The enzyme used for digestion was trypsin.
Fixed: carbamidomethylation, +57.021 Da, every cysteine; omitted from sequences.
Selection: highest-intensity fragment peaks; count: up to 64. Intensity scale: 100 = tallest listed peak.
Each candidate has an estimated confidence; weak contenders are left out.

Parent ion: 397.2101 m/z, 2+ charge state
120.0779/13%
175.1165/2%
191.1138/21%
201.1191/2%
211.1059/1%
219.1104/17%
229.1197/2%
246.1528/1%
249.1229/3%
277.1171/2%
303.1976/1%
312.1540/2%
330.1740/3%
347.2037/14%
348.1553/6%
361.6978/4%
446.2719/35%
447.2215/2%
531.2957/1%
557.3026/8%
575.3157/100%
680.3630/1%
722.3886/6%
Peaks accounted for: 175.1165: y1 +R; 246.1528: y2 +A; 347.2037: y3 +T; 446.2719: y4 +V; 575.3157: y5 +E; 722.3886: y6 +F; 361.6978: y6++; 219.1104: b2 +AF; 348.1553: b3 +E; 447.2215: b4 +V; 330.1740: y3-NH3; 557.3026: y5-H2O; 191.1138: a2; 201.1191: int(VT); 211.1059: int(EV-H2O); 229.1197: int(EV); 249.1229: int(FE-CO); 277.1171: int(FE); 120.0779: immonium F
Possible identities: {"AFEVTAR": "99%"}
Modifications: none
Molecular formula: C35H56N10O11
Error: -9.3 ppm
Bonds covered: 6 of 6
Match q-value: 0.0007
Observed mass: 792.406 Da
Order not shown by the fragments: none